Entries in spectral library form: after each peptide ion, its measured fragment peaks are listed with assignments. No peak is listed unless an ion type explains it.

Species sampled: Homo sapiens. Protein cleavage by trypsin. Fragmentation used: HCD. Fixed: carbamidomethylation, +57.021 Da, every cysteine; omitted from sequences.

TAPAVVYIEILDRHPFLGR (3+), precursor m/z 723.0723
110.072,2 <Imm-H>
120.081,4 <Imm-F>
136.076,3 <Imm-Y>
141.102,35 <int AP-CO>
143.118,2 <int AV-CO>
145.097,43 <a(2)>
157.109,1 <y(1)-H2O>
169.097,82 <int AP>
171.113,1 <int AV>
171.150,3 <int VV-CO>
173.092,18 <b(2)>
175.119,5 <y(1)>
199.145,2 <int VV>
232.141,2 <y(2)>
240.134,3 <int APA>
252.135,1 <b(3)-H2O>
263.140,1 <int VY>
268.166,53 <int PAV>
270.145,3 <b(3)>
295.177,2 <y(5)²⁺>
339.203,2 <int APAV>
341.182,5 <b(4)>
367.234,15 <int PAVV>
412.257,1 <a(5)>
422.239,3 <b(5)-H2O>
440.251,3 <b(5)>
441.757,28 <y(7)²⁺>
499.270,2 <y(8)²⁺>
521.306,1 <b(6)-H2O>
530.298,7 <int PAVVY>
555.812,2 <y(9)²⁺>
589.347,11 <y(5)>
612.355,11 <y(10)²⁺>
633.363,2 <y(16)³⁺>
643.383,2 <int PAVVYI>
665.711,57 <y(17)³⁺>
676.876,16 <y(11)²⁺>
726.404,6 <y(6)>
733.418,27 <y(12)²⁺>
805.943,2 <y(13)-H2O²⁺>
806.442,5 <y(13)-NH3²⁺>
814.950,99 <y(13)²⁺>
855.476,2 <y(14)-H2O²⁺>
855.971,6 <y(14)-NH3²⁺>
864.484,100 <y(14)²⁺>
882.506,9 <y(7)>
905.008,2 <y(15)-H2O²⁺>
905.510,3 <y(15)-NH3²⁺>
914.018,85 <y(15)²⁺>
941.026,2 <y(16)-NH3²⁺>
941.526,3 <y(16)-NH3²⁺ M+1>
949.537,61 <y(16)²⁺>
980.516,2 <y(8)-NH3>
989.061,1 <y(17)-H2O²⁺>
989.555,4 <y(17)-NH3²⁺>
998.063,87 <y(17)²⁺>
1033.583,1 <y(18)²⁺>
1093.592,2 <y(9)-NH3>
Probability: 99%

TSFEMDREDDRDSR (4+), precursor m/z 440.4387
104.053,2 <Imm-M>
112.087,1 <Imm-R-NH3>
120.081,20 <Imm-F>
161.092,30 <a(2)>
171.077,1 <b(2)-H2O>
175.119,7 <y(1)>
189.087,16 <b(2)>
207.113,9 <int SF-CO>
217.097,1 <int SF-H2O>
235.108,2 <int SF>
249.124,4 <int FE-CO>
262.151,42 <y(2)>
267.144,17 <y(4)²⁺>
272.137,2 <int DR>
277.119,2 <int FE>
315.653,1 <y(5)-H2O²⁺>
316.144,2 <y(5)-NH3²⁺>
324.657,100 <y(5)²⁺>
350.165,5 <y(8)³⁺>
377.177,1 <y(3)>
382.172,2 <y(6)²⁺>
387.162,10 <int DDR>
401.177,2 <int DRE>
425.179,5 <b(7)-H2O²⁺>
432.186,10 <y(10)³⁺>
475.201,18 <y(11)³⁺>
475.535,20 <y(11)³⁺ M+1>
524.224,83 <y(12)³⁺>
524.744,2 <y(8)²⁺>
553.234,74 <y(13)³⁺>
639.264,8 <y(10)-NH3²⁺>
703.781,9 <y(11)-NH3²⁺>
Probability: 99%

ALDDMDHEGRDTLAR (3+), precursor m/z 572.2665
102.056,15 <Imm-E>
104.053,7 <Imm-M>
110.072,76 <Imm-H>
112.087,12 <Imm-R-NH3>
157.108,11 <y(1)-H2O>
157.134,100 <a(2)>
158.093,13 <y(1)-NH3>
175.119,65 <y(1)>
185.129,16 <b(2)>
201.123,7 <int LD-CO>
217.082,6 <int DT>
225.098,6 <int DH-CO>
229.119,6 <int LD>
253.093,5 <int DH>
267.109,7 <int HE>
344.145,5 <int LDD>
394.722,14 <y(7)²⁺>
459.246,7 <y(8)²⁺>
460.289,28 <y(4)>
519.261,12 <y(9)-NH3²⁺>
527.774,71 <y(9)²⁺>
575.316,9 <y(5)>
576.772,5 <y(10)-NH3²⁺>
585.293,12 <y(10)²⁺>
650.805,22 <y(11)²⁺>
699.812,5 <y(12)-NH3²⁺>
708.322,24 <y(12)²⁺>
756.825,5 <y(13)-H2O²⁺>
757.326,7 <y(13)-NH3²⁺>
765.835,35 <y(13)²⁺>
771.414,9 <y(7)-NH3>
900.458,9 <y(8)-NH3>
Probability: 99%

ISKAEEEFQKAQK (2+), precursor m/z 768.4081
120.081,3 <Imm-F>
129.102,100 <y(1)-H2O>
130.086,4 <y(1)-NH3>
147.113,12 <y(1)>
173.128,7 <a(2)>
198.124,7 <int SK-H2O>
200.103,3 <int AQ>
200.139,3 <int KA>
201.087,4 <int AE>
201.123,7 <b(2)>
216.134,44 <int SK>
257.161,15 <y(2)-H2O>
258.145,15 <y(2)-NH3>
259.093,4 <int EE>
269.161,5 <int SKA-H2O>
275.171,10 <y(2)>
276.134,5 <int FQ>
287.171,4 <int SKA>
328.198,5 <y(3)-H2O>
329.182,3 <y(3)-NH3>
329.218,8 <b(3)>
330.130,2 <int AEE>
346.208,22 <y(3)>
382.244,15 <b(4)-H2O>
400.255,20 <b(4)>
404.229,3 <int FQK>
405.178,3 <int EFQ>
458.224,2 <int KAEE>
459.170,7 <int AEEE>
474.303,21 <y(4)>
475.267,2 <int FQKA>
511.287,3 <b(5)-H2O>
529.298,8 <b(5)>
534.220,3 <int EEFQ>
585.335,5 <y(5)-NH3>
595.293,3 <y(10)-H2O²⁺>
602.362,8 <y(5)>
604.302,8 <y(10)²⁺>
631.327,2 <b(11)²⁺>
640.330,3 <b(6)-H2O>
658.341,3 <b(6)>
659.836,6 <y(11)-NH3²⁺>
668.348,23 <y(11)²⁺>
702.861,3 <y(12)-H2O²⁺>
703.358,5 <y(12)-NH3²⁺>
711.864,19 <y(12)²⁺>
749.430,14 <y(6)>
759.402,4 <prec-H2O²⁺>
787.382,4 <b(7)>
878.472,13 <y(7)>
934.449,5 <b(8)>
989.508,3 <y(8)-H2O>
990.507,4 <y(8)-H2O M+1>
1007.517,20 <y(8)>
1044.509,2 <b(9)-H2O>
1062.511,7 <b(9)>
1118.546,7 <y(9)-H2O>
1136.558,29 <y(9)>
1189.585,4 <y(10)-H2O>
1207.595,46 <y(10)>
1243.635,4 <b(11)-H2O>
1261.643,3 <b(11)>
1335.689,6 <y(11)>
1422.716,3 <y(12)>
Probability: 99%

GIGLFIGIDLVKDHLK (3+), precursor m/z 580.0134
110.071,3 <Imm-H>
120.081,35 <Imm-F>
129.102,16 <y(1)-H2O>
130.086,3 <y(1)-NH3>
143.118,100 <a(2)>
147.112,12 <y(1)>
171.112,31 <b(2)>
228.134,26 <b(3)>
233.165,23 <int LF-CO>
260.195,3 <y(2)>
261.158,12 <int LF>
286.140,3 <int GID>
318.181,29 <int GLF>
397.255,5 <y(3)>
460.292,3 <a(5)>
484.278,4 <y(8)²⁺>
488.285,4 <b(5)>
512.280,10 <y(4)>
560.828,3 <y(10)-NH3²⁺>
569.335,25 <y(10)²⁺>
574.007,4 <prec-H2O³⁺>
625.876,26 <y(11)²⁺>
640.373,12 <y(5)>
690.399,4 <y(12)-H2O²⁺>
699.412,19 <y(12)²⁺>
699.911,24 <y(12)²⁺ M+1>
739.442,10 <y(6)>
784.460,35 <y(14)²⁺>
852.529,5 <y(7)>
967.550,17 <y(8)>
1080.630,4 <y(9)>
1119.665,3 <y(10)-H2O>
1137.661,35 <y(10)>
Probability: 99%